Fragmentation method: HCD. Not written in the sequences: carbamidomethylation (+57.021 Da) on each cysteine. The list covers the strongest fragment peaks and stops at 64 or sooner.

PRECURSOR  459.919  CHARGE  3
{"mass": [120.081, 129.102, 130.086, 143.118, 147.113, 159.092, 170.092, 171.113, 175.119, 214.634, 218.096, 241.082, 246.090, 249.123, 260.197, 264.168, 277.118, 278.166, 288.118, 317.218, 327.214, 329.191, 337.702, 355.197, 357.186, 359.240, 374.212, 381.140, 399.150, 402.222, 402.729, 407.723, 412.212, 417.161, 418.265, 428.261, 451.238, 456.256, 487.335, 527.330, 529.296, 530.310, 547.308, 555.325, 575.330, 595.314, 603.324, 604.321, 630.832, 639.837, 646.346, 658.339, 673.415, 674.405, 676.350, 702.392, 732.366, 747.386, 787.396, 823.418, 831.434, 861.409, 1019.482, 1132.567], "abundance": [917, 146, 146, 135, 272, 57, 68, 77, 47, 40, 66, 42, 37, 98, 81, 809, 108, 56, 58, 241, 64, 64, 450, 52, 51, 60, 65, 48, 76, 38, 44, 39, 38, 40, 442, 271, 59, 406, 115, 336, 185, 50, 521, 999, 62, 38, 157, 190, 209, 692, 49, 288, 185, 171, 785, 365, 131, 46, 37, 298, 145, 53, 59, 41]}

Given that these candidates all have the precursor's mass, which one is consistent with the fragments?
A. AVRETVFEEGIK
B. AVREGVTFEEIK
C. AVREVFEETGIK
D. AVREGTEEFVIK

Final answer: C, AVREVFEETGIK. Matched b and y ions per candidate: 8 for A, 6 for B, 16 for C and 7 for D.

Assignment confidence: 99%
Ions assigned: F immonium = 120.081 | y1-18 = 129.102 | y1-17 = 130.086 | a2 = 143.118 | y1 = 147.113 | b2 = 171.113 | FE-28 internal = 249.123 | y2 = 260.197 | FE internal = 277.118 | b5^2 = 278.166 | ETG internal = 288.118 | y3 = 317.218 | b3 = 327.214 | y7^2 = 412.212 | EETG internal = 417.161 | y4 = 418.265 | a4 = 428.261 | b4 = 456.256 | a5 = 527.330 | y5-18 = 529.296 | y5 = 547.308 | b5 = 555.325 | y10-18^2 = 595.314 | y10^2 = 604.321 | y6-18 = 658.339 | y6 = 676.350 | b6 = 702.392 | y7 = 823.418 | b7 = 831.434